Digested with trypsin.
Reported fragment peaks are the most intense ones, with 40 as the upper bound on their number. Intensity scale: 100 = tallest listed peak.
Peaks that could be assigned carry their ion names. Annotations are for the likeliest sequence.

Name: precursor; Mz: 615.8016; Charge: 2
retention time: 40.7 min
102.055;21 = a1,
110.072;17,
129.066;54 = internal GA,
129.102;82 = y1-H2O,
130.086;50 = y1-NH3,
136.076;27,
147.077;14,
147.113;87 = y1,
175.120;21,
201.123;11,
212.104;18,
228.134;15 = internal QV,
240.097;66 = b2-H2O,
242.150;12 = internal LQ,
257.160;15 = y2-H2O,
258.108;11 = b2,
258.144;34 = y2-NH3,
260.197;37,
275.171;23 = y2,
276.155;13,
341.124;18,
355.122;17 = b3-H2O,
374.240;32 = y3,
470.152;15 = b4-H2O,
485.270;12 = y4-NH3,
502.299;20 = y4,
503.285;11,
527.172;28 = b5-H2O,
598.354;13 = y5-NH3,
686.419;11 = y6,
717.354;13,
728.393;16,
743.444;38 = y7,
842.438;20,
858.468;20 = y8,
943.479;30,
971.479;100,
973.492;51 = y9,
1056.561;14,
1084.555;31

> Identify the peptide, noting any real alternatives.
1) EQDDGALQVQK (99%)